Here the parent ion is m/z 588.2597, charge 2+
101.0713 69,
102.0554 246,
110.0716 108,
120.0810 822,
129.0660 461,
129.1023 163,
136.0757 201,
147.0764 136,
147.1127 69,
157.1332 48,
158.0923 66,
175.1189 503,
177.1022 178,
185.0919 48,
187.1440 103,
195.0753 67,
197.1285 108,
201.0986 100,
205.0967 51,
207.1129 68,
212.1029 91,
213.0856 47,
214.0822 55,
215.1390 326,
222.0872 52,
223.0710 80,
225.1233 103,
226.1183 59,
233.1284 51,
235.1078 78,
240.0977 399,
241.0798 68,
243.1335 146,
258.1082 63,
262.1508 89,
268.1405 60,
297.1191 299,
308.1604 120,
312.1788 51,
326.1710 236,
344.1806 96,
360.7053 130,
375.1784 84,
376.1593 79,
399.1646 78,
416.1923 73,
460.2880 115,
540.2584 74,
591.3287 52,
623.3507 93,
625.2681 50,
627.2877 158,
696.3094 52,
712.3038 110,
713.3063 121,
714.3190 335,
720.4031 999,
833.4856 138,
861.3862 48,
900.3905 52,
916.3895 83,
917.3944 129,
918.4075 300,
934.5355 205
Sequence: EQGFSSFW(diox)R [highly likely, 90%]
Modified residues: dioxidation on W8
Theoretical neutral mass: 1174.5043 Da
Share of listed intensity explained: 38%
Backbone bonds with an ion: 6 of 8
Neutral mass: 1174.505 Da
Residues the ladder does not order: E1-Q2, F7-W8
Fragment assignments:
120.0810 imm. F
175.1189 y1
240.0977 b2-H2O
714.3190 y5
918.4075 y7
297.1191 b3-H2O
102.0554 a1
627.2877 y4
375.1784 y2-H2O
376.1593 y2-NH3
540.2584 y3
101.0713 imm. Q
241.0798 b2-NH3
158.0923 y1-NH3
258.1082 b2
696.3094 y5-H2O
900.3905 y7-H2O
861.3862 y6

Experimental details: Species of origin: Drosophila melanogaster. Protease for the digest: trypsin. Note that the data were acquired on Q Exactive with HCD fragmentation.